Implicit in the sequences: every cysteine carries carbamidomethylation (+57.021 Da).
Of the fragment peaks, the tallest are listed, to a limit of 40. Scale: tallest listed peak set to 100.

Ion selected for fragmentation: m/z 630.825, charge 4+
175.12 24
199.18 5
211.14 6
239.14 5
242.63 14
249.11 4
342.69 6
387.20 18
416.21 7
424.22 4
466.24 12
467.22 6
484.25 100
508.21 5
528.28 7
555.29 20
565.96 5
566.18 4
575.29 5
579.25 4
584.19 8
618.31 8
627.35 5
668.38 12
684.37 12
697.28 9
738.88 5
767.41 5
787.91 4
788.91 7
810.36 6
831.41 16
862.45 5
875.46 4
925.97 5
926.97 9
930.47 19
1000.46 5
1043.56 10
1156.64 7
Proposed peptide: KGDLNVGM[+15.9949]VLILPEGFELAPPDR + an aluminium ion in place of three protons (+23.958 Da) (site open), probable, 90%
Protein: Cytochrome f (petA, P23577)
Protein positions: 97-119
Observed mass: 2519.271 Da
Ions assigned: 484.25 y4, 175.12 y1, 555.29 y5, 930.47 b9, 387.20 y3, 831.41 b8, 242.63 y4 2+, 668.38 y6, 684.37 b7, 466.24 y4-H2O, 1043.56 b10, 926.97 b17 2+, 697.28 int. PE[+23.9581]GFEL, 584.19 int. PE[+23.9581]GFE, 416.21 b8 2+, 788.91 b15 2+, 528.28 b5, 1156.64 b11, 342.69 b7 2+, 467.22 y4-NH3, 211.14 int. LP, 627.35 b6, 767.41 b8-CH4SO

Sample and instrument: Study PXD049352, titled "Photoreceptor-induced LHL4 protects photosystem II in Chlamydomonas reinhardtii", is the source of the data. Sample species: Chlamydomonas reinhardtii. Mildly lysed cells crosslinked with DMTMM, thylakoids purified and separated by BN-PAGE; LHL4 bands excised, re-crosslinked, in-gel digested; 180 min LC gradient, Orbitrap Exploris 480, stepped HCD, charge 3-8. Digestion of the proteins employed trypsin. The instrument in this experiment was Orbitrap Exploris 480.